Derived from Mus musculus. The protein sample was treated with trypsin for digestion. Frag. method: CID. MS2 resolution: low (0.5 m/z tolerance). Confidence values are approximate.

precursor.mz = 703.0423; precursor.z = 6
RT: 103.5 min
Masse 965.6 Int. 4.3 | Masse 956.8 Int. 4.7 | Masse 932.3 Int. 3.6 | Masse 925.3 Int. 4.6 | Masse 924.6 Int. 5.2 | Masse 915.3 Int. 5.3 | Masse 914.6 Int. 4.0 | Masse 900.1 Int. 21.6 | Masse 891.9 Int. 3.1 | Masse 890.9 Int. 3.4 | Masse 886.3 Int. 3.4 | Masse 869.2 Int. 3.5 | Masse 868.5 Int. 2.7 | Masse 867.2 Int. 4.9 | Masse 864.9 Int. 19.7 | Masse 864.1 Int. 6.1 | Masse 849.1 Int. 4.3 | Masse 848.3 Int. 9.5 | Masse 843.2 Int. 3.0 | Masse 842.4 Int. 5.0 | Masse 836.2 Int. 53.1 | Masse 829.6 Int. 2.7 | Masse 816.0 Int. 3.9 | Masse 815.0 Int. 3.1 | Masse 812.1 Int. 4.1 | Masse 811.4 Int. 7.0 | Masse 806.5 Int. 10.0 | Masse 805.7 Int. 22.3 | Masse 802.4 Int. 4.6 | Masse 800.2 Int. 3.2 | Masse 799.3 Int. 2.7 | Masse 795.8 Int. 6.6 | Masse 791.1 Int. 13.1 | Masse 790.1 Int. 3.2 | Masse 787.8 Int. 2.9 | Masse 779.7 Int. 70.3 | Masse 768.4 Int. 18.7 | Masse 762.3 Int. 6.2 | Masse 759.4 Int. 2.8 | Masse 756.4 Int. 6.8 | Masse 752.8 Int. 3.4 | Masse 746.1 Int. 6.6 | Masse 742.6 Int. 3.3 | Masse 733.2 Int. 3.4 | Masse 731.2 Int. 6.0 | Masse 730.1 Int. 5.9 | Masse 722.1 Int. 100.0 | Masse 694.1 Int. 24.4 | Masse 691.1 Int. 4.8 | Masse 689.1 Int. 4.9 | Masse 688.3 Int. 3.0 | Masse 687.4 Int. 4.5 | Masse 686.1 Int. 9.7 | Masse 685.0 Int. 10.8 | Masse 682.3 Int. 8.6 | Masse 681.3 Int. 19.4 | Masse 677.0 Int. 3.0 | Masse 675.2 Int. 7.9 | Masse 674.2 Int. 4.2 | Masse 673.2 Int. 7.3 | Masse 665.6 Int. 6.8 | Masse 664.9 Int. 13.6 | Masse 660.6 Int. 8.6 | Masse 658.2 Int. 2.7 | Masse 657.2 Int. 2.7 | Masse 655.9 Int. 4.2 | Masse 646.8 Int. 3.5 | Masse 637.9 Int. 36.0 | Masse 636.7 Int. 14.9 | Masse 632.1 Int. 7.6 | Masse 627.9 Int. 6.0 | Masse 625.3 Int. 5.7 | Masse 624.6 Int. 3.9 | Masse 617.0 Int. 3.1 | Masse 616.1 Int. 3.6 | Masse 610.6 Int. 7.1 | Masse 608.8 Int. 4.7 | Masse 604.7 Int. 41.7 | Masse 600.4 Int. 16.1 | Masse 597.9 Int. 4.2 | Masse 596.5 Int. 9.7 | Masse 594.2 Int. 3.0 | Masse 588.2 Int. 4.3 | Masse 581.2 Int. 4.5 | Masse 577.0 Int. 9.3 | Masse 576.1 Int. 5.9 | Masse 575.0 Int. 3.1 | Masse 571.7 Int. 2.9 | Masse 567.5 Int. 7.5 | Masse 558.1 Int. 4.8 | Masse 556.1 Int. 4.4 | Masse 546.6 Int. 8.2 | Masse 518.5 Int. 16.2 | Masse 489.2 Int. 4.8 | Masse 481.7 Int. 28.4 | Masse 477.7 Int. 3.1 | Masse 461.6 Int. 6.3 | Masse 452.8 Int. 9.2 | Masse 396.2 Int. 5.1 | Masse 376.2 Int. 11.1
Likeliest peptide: (tmt)-HDIITLLGVGGHWVTTEENLQLDPPDSHC(cam)LFLK(tmt) (prob. 0.95)
Modifications: a TMT 6/10/11-plex tag on the N-terminus, carbamidomethylation on C29 and a TMT 6/10/11-plex tag on K33
Chemical formula: C185[13C]8H300N46[15N]2O55S
Calculated mass: 4212.2083 Da
Mass error: +0.4 ppm
Matched intensity: 33%
Organism: Mus musculus
Observed mass: 4212.210 Da
Identified fragments:
  722.1 b(12)(2+) or y(10)(2+)
  779.7 y(11)(2+)
  836.2 y(12)(2+)
  900.1 y(13)(2+)
  864.9 b(14)(2+)
  518.5 b(7)(2+)
  636.7 y(3)
  376.2 y(1)
  596.5 b(9)(2+)